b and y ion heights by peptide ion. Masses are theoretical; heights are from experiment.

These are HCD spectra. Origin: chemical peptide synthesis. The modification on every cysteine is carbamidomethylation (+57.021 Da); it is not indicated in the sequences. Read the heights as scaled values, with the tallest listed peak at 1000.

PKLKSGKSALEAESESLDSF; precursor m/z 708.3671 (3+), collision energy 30
{166.0863, 1000} (y1); {226.1550, 190} (b2); {253.1183, 870} (y2); {339.2391, 120} (b3); {368.1452, 100} (y3); {467.3340, 40} (b4)
{505.8215, 70} (b10 2+); {554.3661, 20} (b5); {570.3428, 80} (b11 2+); {605.8613, 100} (b12 2+); {670.3826, 270} (b13 2+); {713.8986, 180} (b14 2+)
{778.4199, 420} (b15 2+); {821.9360, 720} (b16 2+); {878.4780, 360} (b17 2+); {935.9915, 750} (b18 2+); {979.5074, 240} (b19 2+); {1010.6357, 60} (b10)
{1139.6783, 30} (b11); {1210.7155, 30} (b12); {1339.7579, 40} (b13)

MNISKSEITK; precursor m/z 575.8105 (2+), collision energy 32
{147.1128, 230} (y1); {246.0907, 1000} (b2); {248.1605, 260} (y2); {359.1747, 130} (b3); {361.2445, 70} (y3); {396.7267, 30} (y7 2+)
{446.2068, 40} (b4); {453.2687, 160} (y8 2+); {490.2871, 40} (y4); {510.2902, 310} (y9 2+); {574.3018, 10} (b5); {577.3192, 240} (y5)
{661.3338, 20} (b6); {705.4141, 160} (y6); {790.3763, 60} (b7); {792.4462, 810} (y7); {903.4604, 60} (b8); {905.5302, 330} (y8)
{1004.5081, 30} (b9); {1019.5732, 150} (y9)

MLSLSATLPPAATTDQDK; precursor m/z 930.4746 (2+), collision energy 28
{245.1318, 20} (b2); {332.1638, 30} (b3); {445.2479, 10} (b4); {522.2538, 20} (y10 2+); {606.2729, 20} (y5); {704.3647, 30} (b7)
{707.3206, 20} (y6); {778.3577, 20} (y7); {817.4488, 30} (b8); {849.3948, 10} (y8); {946.4476, 40} (y9); {1043.5004, 1000} (y10)
{1156.5845, 80} (y11); {1257.6321, 90} (y12); {1328.6692, 40} (y13); {1415.7013, 50} (y14)

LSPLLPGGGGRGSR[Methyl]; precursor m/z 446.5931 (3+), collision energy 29
{189.1346, 10} (y1); {201.1234, 50} (b2); {298.1761, 20} (b3); {359.1912, 20} (y8 2+); {407.7176, 1000} (y9 2+); {411.2602, 10} (b4)
{464.2596, 450} (y10 2+); {520.8016, 230} (y11 2+); {569.3280, 390} (y12 2+); {612.8440, 40} (y13 2+); {814.4278, 30} (y9)

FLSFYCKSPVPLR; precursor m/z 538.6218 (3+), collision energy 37
{175.1190, 250} (y1); {193.1315, 20} (y3 2+); {261.1598, 190} (b2); {288.2030, 100} (y2); {291.1921, 20} (y5 2+); {348.1918, 50} (b3)
{385.2558, 640} (y3); {398.7556, 30} (y7 2+); {478.7709, 110} (y8 2+); {484.3242, 70} (y4); {560.3026, 110} (y9 2+); {581.3770, 1000} (y5)
{633.8368, 60} (y10 2+); {668.4090, 930} (y6); {677.3528, 190} (y11 2+); {733.8948, 50} (y12 2+); {796.5040, 480} (y7); {956.5346, 400} (y8)
{1033.4812, 20} (b8); {1119.5979, 180} (y9); {1266.6664, 10} (y10)

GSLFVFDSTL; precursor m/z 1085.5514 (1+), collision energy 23
{233.1496, 20} (y2); {258.1448, 90} (b3); {320.1816, 60} (y3); {405.2133, 470} (b4); {435.2086, 30} (y4); {504.2816, 1000} (b5)
{582.2770, 630} (y5); {651.3501, 520} (b6); {681.3454, 340} (y6); {766.3770, 490} (b7); {828.4138, 160} (y7); {853.4091, 470} (b8)
{941.4979, 50} (y8); {954.4567, 430} (b9)

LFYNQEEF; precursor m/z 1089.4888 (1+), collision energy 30
{166.0863, 210} (y1); {261.1598, 1000} (b2); {424.2231, 290} (b3); {538.2660, 250} (b4); {552.2300, 120} (y4); {666.3246, 270} (b5)
{795.3672, 140} (b6)

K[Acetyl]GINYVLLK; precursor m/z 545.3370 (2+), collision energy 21
{147.1128, 1000} (y1); {228.1343, 790} (b2); {260.1969, 760} (y2); {341.2183, 930} (b3); {359.2001, 10} (b6 2+); {373.2809, 700} (y3)
{415.7422, 70} (b7 2+); {431.7735, 10} (y7 2+); {455.2613, 220} (b4); {472.2842, 20} (b8 2+); {472.3493, 310} (y4); {618.3246, 160} (b5)
{635.4127, 370} (y5); {717.3930, 290} (b6); {749.4556, 970} (y6); {830.4771, 360} (b7); {862.5397, 590} (y7); {919.5612, 630} (y8)
{943.5612, 330} (b8)

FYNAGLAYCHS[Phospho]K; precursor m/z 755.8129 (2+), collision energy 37
{147.1128, 1000} (y1); {311.1390, 860} (b2); {425.1819, 460} (b3); {451.1701, 200} (y3); {611.2007, 150} (y4); {737.3617, 150} (b7)
{774.2640, 220} (y5); {845.3011, 310} (y6); {900.4250, 210} (b8); {1015.4067, 290} (y8); {1086.4438, 140} (y9)

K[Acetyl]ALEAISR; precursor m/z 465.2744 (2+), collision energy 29
{175.1190, 40} (y1); {242.1499, 430} (b2); {262.1510, 100} (y2); {344.7030, 10} (y6 2+); {355.2340, 200} (b3); {375.2350, 70} (y3)
{446.2722, 290} (y4); {484.2766, 40} (b4); {555.3137, 30} (b5); {575.3148, 410} (y5); {688.3988, 1000} (y6); {759.4359, 480} (y7)

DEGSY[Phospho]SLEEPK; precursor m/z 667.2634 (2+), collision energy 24
{147.1128, 30} (y1); {244.1656, 350} (y2); {245.0768, 430} (b2); {302.0983, 120} (b3); {373.2082, 140} (y3); {389.1303, 80} (b4)
{502.2508, 90} (y4); {516.7179, 90} (y8 2+); {545.2286, 1000} (y9 2+); {609.7499, 60} (y10 2+); {615.3348, 80} (y5); {632.1600, 30} (b5)
{702.3668, 210} (y6); {832.2761, 10} (b7); {945.3965, 280} (y7); {961.3187, 40} (b8); {1032.4286, 170} (y8); {1089.4500, 780} (y9)

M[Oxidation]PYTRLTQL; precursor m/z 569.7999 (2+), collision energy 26
{132.1019, 260} (y1); {245.0954, 360} (b2); {260.1605, 260} (y2); {361.2082, 130} (y3); {408.1588, 290} (b3); {440.2233, 120} (b7 2+)
{447.7558, 70} (y7 2+); {474.2922, 30} (y4); {496.2822, 480} (y8 2+); {504.2526, 930} (b8 2+); {509.2065, 50} (b4); {630.3933, 220} (y5)
{665.3076, 80} (b5); {731.4410, 770} (y6); {778.3916, 160} (b6); {879.4393, 430} (b7); {894.5043, 1000} (y7); {991.5571, 780} (y8)
{1007.4979, 170} (b8)

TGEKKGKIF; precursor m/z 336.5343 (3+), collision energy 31
{159.0764, 410} (b2); {166.0863, 1000} (y1); {279.1703, 220} (y2); {288.1190, 30} (b3); {296.6945, 20} (y5 2+); {360.7420, 340} (y6 2+)
{365.2163, 120} (b7 2+); {407.2653, 50} (y3); {421.7584, 160} (b8 2+); {453.7740, 890} (y8 2+); {464.2867, 200} (y4); {544.3090, 20} (b5)
{592.3817, 310} (y5); {601.3304, 20} (b6); {720.4767, 120} (y6); {729.4254, 20} (b7)